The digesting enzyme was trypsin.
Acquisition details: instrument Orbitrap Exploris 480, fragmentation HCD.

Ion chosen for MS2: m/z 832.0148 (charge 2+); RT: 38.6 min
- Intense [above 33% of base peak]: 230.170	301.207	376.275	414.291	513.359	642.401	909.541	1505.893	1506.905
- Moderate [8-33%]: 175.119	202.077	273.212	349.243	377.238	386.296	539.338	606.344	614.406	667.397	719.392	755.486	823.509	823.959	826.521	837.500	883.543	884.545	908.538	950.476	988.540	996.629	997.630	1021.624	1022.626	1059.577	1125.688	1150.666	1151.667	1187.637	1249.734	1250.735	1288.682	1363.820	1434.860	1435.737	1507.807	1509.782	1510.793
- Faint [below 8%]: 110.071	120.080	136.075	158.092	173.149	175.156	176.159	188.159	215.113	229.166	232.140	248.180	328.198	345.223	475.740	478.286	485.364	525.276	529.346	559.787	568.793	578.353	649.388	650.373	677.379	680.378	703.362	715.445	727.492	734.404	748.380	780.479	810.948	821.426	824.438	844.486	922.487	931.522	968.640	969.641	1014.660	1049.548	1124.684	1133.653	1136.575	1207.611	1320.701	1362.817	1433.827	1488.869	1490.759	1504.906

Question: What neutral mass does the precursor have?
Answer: Result 1662.015 Da; calc: (m/z − 1.00728) × 2.

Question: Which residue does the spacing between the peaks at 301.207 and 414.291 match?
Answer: gap=113.084; residue=leucine or isoleucine (L/I); residue mass=113.084

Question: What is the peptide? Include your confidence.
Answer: (tmt)-AIVEIAGLQYK(tmt)
Confidence: 99%

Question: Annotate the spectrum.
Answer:
136.075  immonium Y
230.170  cleaved tag
273.212  a1
301.207  b1
376.275  y1
386.296  a2
414.291  b2
485.364  a3
513.359  b3
539.338  y2
614.406  a4
642.401  b4
649.388  y3-H2O
650.373  y3-NH3
667.397  y3
727.492  a5
755.486  b5
780.479  y4
826.521  b6
837.500  y5
883.543  b7
884.545  b7 isotope
908.538  y6
996.629  b8
1021.624  y7
1124.684  b9
1150.666  y8
1249.734  y9
1362.817  y10

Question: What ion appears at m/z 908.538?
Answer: The ion y6 accounts for m/z 908.538: the last 6 residues (AGLQYK), charge 1+.